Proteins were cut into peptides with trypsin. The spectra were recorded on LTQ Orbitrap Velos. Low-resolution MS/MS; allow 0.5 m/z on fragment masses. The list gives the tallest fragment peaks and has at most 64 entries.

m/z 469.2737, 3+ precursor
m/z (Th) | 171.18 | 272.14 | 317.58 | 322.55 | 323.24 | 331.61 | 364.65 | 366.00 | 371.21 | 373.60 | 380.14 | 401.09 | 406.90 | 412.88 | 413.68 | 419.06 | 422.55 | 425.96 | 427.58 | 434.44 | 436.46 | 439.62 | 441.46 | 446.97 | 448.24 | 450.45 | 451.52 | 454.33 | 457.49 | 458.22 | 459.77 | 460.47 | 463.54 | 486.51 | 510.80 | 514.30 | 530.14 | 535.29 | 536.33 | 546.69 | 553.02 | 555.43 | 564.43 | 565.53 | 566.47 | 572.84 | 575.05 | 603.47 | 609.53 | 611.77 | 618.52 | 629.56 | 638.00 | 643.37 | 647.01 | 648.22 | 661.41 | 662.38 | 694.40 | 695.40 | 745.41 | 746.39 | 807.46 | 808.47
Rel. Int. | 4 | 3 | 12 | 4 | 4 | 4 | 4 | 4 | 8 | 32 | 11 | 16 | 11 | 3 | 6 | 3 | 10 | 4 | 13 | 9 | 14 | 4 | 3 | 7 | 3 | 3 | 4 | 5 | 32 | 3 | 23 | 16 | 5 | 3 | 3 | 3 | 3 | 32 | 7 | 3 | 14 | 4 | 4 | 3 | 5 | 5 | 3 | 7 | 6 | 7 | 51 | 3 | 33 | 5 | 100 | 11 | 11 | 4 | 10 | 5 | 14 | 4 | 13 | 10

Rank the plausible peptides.
#1 IGSQKFPLTSSLK [0.99]

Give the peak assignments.
m/z 434.44: y4
m/z 535.29: y5
m/z 745.41: y7
m/z 373.60: y7²⁺
m/z 510.80: y9²⁺
m/z 618.52: y11²⁺
m/z 647.01: y12²⁺
m/z 171.18: b2
m/z 514.30: b5
m/z 661.41: b6
m/z 380.14: b7²⁺
m/z 436.46: b8²⁺
m/z 638.00: y12-H2O²⁺
m/z 427.58: b8-H2O²⁺ or b8-NH3²⁺
m/z 536.33: y5+i
m/z 662.38: b6+i
m/z 746.39: y7+i

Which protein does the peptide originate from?
Calcium-transporting ATPase (BEMITA_LOCUS8786, A0A9P0AED8), residues 533 to 545.

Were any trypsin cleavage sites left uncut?
1 found, after K5.

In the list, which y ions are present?
y4, y5, y7, y9, y11 and y12.